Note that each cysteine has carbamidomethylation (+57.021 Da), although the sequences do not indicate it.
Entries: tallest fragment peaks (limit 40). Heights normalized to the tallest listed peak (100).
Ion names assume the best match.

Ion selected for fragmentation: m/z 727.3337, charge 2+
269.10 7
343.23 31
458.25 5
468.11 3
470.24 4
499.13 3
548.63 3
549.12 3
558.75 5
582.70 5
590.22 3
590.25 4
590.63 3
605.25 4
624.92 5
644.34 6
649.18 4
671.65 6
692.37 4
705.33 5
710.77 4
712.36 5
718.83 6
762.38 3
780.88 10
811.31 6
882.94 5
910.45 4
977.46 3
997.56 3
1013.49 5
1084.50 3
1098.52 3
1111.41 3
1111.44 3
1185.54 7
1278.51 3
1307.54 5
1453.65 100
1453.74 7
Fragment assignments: y3 +PVK at 343.23, y5 +WD at 644.34, y9 at 1098.52, y10 +S at 1185.54, b2 +HM at 269.10, b5 +SSF at 590.25, b9 at 1111.44, b11 +PV at 1307.54, p-17(2+) at 718.83, p at 1453.65
Hits: {"HMSSFGYWDPVK": "99%"}
Molecular formula: C68H92N16O18S | Precursor error: +2.2 ppm | Explained intensity: 57% | Bonds covered: 6 of 11 | Source protein: Adenylate kinase 9 (Ak9, G3UYQ4) | Order not fixed by the main ion series: H1-M2, S4-F5, G6-Y7, W8-D9, P10-V11

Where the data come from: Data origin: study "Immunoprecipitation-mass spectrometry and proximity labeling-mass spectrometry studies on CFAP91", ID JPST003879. Source organism: Mus musculus. Sample details: method: nanoLC-MS/MS, timsTOF Pro. Proteolysis was carried out with trypsin.